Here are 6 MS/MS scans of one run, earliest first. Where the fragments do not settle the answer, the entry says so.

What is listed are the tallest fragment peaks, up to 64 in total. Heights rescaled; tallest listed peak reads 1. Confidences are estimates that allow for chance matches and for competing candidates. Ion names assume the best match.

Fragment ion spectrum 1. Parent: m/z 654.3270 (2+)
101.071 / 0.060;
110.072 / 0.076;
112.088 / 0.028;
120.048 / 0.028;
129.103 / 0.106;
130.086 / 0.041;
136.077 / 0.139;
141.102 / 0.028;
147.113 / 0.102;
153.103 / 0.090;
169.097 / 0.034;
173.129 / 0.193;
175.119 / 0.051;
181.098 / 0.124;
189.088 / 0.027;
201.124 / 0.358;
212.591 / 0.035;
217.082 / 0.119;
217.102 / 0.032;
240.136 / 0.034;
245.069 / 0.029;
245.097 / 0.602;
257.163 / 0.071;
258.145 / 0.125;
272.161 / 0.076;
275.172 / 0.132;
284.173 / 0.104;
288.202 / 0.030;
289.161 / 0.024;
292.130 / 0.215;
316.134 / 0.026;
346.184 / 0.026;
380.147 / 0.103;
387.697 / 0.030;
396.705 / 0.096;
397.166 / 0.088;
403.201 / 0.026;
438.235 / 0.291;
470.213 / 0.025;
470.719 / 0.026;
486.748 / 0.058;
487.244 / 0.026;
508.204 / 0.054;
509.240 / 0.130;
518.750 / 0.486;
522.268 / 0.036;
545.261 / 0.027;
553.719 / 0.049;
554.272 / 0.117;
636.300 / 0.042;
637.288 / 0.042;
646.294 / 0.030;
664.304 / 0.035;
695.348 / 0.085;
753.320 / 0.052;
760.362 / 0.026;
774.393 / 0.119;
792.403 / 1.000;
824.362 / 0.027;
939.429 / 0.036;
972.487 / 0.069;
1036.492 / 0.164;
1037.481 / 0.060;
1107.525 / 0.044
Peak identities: 147.113 y(1) +K, 284.173 y(2) +H, 695.348 y(6), 792.403 y(7) +P, 396.705 y(7)²⁺, 939.429 y(8) +M(+15.99), 1036.492 y(9) +P, 518.750 y(9)²⁺, 1107.525 y(10) +A, 554.272 y(10)²⁺, 201.124 b(2) +TV, 272.161 b(3) +A, 129.103 y(1)-H2O, 130.086 y(1)-NH3, 774.393 y(7)-H2O, 387.697 y(7)-H2O²⁺, 972.487 y(9)-CH4SO, 486.748 y(9)-CH4SO²⁺, 522.268 y(10)-CH4SO²⁺, 545.261 y(10)-H2O²⁺, 173.129 a(2), 141.102 internal AP-CO, 169.097 internal AP, 217.102 internal PM(+15.99)-CO, 245.097 internal PM(+15.99), 316.134 internal APM(+15.99), 509.240 internal PPAQD, 646.294 internal PPAQDH, 101.071 immonium Q, 110.072 immonium H
Sequence: TVAPM(+15.99)PPAQDHK (prob. 0.99)
Calculated monoisotopic mass: 1306.6340 Da | Precursor error: +4.2 ppm | Bond coverage: 7 of 11 | Observed mass: 1306.639 Da | Order not fixed by the main ion series: T1-V2, P7-D10

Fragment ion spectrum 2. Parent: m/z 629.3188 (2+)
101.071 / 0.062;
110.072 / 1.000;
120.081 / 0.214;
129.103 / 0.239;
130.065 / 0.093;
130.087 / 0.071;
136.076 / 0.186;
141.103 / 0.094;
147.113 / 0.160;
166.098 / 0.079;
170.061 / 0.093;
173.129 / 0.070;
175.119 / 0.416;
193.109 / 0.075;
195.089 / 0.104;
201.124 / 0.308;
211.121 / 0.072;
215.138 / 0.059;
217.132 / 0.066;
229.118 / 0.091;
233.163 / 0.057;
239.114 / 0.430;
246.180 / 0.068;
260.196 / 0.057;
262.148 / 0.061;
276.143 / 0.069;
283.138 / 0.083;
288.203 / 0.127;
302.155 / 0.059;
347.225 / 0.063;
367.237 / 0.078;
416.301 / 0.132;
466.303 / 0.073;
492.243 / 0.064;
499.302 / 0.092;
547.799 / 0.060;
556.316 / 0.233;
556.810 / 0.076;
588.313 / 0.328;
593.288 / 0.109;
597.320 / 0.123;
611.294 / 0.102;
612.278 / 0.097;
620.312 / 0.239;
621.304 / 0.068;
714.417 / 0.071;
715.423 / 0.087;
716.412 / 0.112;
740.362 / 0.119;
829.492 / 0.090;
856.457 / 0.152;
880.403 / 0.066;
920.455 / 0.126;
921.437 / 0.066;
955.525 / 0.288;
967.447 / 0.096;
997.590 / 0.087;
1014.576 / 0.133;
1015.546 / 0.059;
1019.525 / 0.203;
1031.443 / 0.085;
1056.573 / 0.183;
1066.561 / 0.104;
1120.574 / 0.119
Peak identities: 175.119 y(1) +R, 621.304 y(5), 920.455 y(8) +GEL, 1019.525 y(9) +V, 1120.574 y(10) +T, 239.114 b(2) +HT, 856.457 y(8)-CH4SO, 955.525 y(9)-CH4SO, 1056.573 y(10)-CH4SO, 211.121 a(2), 597.320 prec-CH4SO²⁺, 620.312 prec-H2O²⁺, 110.072 immonium H
Sequence: HTVGELLM(+15.99)ADR (prob. 0.99)
Calculated monoisotopic mass: 1256.6183 Da | Precursor error: +3.8 ppm | Bond coverage: 5 of 10 | Observed mass: 1256.623 Da | Order not fixed by the main ion series: G4-L6, L7-D10
Another precursor seems to contribute: FPGQLNADLRK [z=2] - 147.113 y(1), 416.301 y(3), 716.412 y(6), 829.492 y(7), 1014.576 y(9)

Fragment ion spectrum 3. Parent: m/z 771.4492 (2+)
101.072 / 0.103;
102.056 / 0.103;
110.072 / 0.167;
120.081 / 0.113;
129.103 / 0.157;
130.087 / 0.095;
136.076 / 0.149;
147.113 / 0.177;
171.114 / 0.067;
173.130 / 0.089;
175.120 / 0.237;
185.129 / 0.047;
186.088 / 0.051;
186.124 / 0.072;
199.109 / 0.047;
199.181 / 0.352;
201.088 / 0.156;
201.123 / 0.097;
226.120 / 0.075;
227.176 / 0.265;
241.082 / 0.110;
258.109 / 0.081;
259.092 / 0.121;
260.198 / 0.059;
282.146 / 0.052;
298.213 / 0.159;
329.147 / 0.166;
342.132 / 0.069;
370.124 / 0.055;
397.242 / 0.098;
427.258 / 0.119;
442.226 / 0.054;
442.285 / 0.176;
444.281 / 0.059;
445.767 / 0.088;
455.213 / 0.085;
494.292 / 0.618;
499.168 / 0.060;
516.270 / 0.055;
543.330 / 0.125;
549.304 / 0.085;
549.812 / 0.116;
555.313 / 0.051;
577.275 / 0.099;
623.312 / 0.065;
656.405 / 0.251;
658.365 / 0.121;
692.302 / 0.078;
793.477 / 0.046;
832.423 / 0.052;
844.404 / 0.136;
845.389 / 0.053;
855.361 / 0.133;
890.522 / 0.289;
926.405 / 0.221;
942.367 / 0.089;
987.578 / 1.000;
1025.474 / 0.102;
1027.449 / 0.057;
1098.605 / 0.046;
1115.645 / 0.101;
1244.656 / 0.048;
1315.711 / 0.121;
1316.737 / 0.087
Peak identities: 175.120 y(1) +R, 442.285 y(4) +PGI, 543.330 y(5) +T, 656.405 y(6) +L, 793.477 y(7) +H, 397.242 y(7)²⁺, 890.522 y(8) +P, 445.767 y(8)²⁺, 987.578 y(9) +P, 494.292 y(9)²⁺, 1115.645 y(10) +Q, 1244.656 y(11) +E, 1315.711 y(12) +A, 658.365 y(12)²⁺, 227.176 b(2) +LI, 298.213 b(3) +A, 427.258 b(4) +E, 555.313 b(5) +Q, 1098.605 y(10)-NH3, 549.304 y(10)-H2O²⁺, 549.812 y(10)-NH3²⁺, 199.181 a(2), 171.114 internal GI, 185.129 internal IA, 199.109 internal TP, 201.088 internal AE, 226.120 internal QP, 258.109 internal EQ, 329.147 internal AEQ, 101.072 immonium Q, 102.056 immonium E, 110.072 immonium H
Sequence: LIAEQPPHLTPGIR (prob. 0.99)
Calculated monoisotopic mass: 1540.8726 Da | Precursor error: +7.3 ppm | Bond coverage: 10 of 13 | Observed mass: 1540.884 Da | Order not fixed by the main ion series: P11-I13

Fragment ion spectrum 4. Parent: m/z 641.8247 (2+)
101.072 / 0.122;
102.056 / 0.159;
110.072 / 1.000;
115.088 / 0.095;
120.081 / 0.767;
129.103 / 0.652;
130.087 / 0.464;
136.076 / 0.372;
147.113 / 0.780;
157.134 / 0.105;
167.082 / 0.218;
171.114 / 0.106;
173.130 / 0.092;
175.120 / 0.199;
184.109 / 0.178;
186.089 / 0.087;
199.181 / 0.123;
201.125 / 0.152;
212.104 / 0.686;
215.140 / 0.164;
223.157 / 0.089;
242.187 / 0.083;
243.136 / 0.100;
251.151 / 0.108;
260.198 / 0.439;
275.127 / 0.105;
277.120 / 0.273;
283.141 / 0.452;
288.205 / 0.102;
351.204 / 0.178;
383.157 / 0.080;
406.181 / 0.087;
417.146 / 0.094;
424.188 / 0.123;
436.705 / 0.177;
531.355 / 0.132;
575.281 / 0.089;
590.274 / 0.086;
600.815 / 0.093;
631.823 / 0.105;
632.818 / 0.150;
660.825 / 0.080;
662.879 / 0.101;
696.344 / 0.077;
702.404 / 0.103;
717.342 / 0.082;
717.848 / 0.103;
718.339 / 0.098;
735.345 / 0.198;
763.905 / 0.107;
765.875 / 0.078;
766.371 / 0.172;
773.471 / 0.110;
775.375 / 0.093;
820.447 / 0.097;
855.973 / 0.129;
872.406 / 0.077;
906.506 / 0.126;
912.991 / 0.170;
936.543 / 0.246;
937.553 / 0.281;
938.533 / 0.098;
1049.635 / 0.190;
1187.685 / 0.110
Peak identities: 147.113 y(1) +K, 260.198 y(2) +L, 702.404 y(6), 906.506 y(8) +GF, 129.103 y(1)-H2O, 130.087 y(1)-NH3, 242.187 y(2)-H2O, 212.104 b(2)-H2O, 417.146 b(4)-NH3, 101.072 a(1), 632.818 prec-H2O²⁺, 102.056 immonium E, 120.081 immonium F
Sequence: QTM(+15.99)GFLEEALK (prob. 0.90)
Calculated monoisotopic mass: 1281.6275 Da | Precursor error: +5.7 ppm | Bond coverage: 4 of 10 | Observed mass: 1281.635 Da | Order not fixed by the main ion series: Q1-M3, G4-F5, L6-A9

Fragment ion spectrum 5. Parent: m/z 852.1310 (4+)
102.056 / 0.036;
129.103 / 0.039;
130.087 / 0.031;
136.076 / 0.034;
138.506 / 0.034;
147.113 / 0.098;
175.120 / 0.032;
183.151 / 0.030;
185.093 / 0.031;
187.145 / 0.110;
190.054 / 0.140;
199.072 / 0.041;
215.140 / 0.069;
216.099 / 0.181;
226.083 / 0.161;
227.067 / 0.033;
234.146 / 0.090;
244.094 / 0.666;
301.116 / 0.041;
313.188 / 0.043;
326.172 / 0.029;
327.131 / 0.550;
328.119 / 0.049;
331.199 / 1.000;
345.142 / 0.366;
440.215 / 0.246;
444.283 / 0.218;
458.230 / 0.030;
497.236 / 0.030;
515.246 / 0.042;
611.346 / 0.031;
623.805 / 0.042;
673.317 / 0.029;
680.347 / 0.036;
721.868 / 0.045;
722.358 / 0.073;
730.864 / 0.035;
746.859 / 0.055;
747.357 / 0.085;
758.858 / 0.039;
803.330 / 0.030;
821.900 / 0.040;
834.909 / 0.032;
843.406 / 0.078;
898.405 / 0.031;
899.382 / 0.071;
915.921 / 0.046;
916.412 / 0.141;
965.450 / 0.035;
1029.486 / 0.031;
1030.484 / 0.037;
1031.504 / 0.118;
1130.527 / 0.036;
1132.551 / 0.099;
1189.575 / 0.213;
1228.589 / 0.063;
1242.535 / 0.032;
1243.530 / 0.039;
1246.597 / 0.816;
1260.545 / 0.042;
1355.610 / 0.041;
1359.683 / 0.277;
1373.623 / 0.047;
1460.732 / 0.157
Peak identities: 175.120 y(1) +R, 758.858 y(13)²⁺, 915.921 y(16)²⁺ +AEN, 965.450 y(17)²⁺ +V, 1029.486 y(18)²⁺ +Q, 190.054 b(1) +(+42.01)-M(+15.99), 102.056 immonium E, 136.076 immonium Y
Sequence: (+42.01)-M(+15.99)EPEQM(+15.99)LEGQTQVAENPHSEYGLTDNVER (prob. 0.60)
Observed mass: 3404.495 Da

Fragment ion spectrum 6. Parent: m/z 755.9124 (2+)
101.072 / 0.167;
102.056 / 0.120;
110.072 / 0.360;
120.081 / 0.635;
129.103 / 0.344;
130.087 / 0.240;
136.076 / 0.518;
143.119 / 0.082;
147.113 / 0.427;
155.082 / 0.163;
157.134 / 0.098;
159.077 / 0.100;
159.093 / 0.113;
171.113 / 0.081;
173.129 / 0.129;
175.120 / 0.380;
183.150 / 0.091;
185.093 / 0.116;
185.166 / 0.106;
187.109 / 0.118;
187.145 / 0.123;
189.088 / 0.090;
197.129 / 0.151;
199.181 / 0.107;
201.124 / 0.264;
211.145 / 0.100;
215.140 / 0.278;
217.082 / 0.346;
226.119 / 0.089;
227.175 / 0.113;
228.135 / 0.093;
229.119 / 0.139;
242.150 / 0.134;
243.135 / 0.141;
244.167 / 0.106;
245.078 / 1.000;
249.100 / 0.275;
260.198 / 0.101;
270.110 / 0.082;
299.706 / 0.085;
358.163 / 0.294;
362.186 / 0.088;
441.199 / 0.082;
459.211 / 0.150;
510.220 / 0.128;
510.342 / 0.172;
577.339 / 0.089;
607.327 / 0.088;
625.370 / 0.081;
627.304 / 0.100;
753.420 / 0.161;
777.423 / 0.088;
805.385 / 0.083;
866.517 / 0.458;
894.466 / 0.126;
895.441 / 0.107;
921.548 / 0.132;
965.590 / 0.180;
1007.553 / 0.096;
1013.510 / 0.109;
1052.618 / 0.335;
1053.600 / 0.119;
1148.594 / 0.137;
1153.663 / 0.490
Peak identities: 147.113 y(1) +K, 260.198 y(2) +I, 510.342 y(4) +HL, 625.370 y(5) +D, 866.517 y(7) +LQ, 965.590 y(8) +V, 1052.618 y(9) +S, 1153.663 y(10) +T, 577.339 y(10)²⁺, 245.078 b(2) +DE, 358.163 b(3) +I, 459.211 b(4) +T, 129.103 y(1)-H2O, 130.087 y(1)-NH3, 441.199 b(4)-H2O, 627.304 b(6)-H2O, 217.082 a(2), 187.109 internal SV, 187.145 internal IT-CO, 189.088 internal TS, 197.129 internal IT-H2O, 199.181 internal LI-CO, 215.140 internal IT, 227.175 internal LI, 242.150 internal LQ, 243.135 internal EI, 101.072 immonium Q, 102.056 immonium E, 110.072 immonium H
Sequence: DEITSVLQDHLIK (prob. 0.99)
Calculated monoisotopic mass: 1509.8039 Da | Precursor error: +4.2 ppm | Bond coverage: 9 of 12 | Observed mass: 1509.810 Da | Order not fixed by the main ion series: D1-E2, L7-Q8, H10-L11

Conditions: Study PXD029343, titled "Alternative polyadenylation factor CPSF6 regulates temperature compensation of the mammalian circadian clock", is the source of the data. The specimen is from Homo sapiens. Conditions of this sample: strain: U-2 OS; material: cells. Digest: trypsin. Spectra were acquired by HCD fragmentation; the instrument was Q Exactive HF.